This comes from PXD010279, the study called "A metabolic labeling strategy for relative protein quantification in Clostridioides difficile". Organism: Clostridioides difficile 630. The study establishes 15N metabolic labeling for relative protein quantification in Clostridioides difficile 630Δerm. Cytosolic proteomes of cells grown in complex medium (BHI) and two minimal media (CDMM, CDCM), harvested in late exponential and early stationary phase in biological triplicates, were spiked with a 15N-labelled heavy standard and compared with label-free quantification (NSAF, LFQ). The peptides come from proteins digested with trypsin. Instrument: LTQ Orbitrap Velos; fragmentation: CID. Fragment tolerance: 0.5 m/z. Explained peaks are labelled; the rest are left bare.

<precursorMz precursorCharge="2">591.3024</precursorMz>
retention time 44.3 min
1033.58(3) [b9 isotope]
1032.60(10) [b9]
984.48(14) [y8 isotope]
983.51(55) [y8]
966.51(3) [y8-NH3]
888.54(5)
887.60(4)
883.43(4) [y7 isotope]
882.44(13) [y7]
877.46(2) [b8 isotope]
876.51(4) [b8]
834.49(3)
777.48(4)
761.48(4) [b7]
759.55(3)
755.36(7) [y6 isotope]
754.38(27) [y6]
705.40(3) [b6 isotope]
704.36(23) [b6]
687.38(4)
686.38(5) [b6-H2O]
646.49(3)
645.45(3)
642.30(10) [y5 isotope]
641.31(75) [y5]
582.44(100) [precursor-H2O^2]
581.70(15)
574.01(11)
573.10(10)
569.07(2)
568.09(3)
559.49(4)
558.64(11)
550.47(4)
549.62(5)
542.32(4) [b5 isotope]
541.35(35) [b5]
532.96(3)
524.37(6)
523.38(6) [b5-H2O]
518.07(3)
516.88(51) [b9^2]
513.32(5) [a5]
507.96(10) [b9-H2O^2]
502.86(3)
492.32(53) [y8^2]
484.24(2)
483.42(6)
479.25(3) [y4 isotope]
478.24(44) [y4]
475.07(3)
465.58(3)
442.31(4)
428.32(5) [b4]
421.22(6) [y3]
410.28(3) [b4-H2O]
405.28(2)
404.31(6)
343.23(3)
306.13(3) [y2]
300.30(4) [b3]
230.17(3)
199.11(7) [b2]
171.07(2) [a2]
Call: VVTQLYGDRM
Confidence: confident
Mods: none | Calculated mass: 1180.5910 Da | Intensity explained: 81% | Backbone bonds with an ion: 8 of 9 | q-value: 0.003 | Specificity: one end was not made by the enzyme